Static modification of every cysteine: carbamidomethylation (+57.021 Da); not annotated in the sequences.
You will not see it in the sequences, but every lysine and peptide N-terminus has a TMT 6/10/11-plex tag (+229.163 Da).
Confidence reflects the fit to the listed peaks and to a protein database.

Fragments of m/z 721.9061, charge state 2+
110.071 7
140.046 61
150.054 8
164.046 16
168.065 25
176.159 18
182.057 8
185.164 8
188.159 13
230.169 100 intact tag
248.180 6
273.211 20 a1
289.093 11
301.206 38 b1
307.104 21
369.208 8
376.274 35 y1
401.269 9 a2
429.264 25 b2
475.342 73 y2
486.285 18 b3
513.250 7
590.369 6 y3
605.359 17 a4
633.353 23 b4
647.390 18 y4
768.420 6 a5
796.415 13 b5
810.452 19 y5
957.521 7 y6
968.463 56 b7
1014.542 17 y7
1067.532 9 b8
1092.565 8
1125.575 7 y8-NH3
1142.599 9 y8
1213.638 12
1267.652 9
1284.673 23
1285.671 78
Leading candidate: AQGFYGDVK
Posterior probability: 99%
Alternatives: none
Modifications: only the fixed ones
Monoisotopic mass: 1441.7971 Da
Precursor mass error: +0.4 ppm
Share of listed intensity explained: 60%
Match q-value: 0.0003
Measured neutral mass: 1441.798 Da

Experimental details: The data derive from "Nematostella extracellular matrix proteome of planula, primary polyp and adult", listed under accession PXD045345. Species: Nematostella vectensis. Sample conditions: material: decellularized mesoglea (extracellular matrix). Proteolysis was carried out with trypsin. Run on Q Exactive.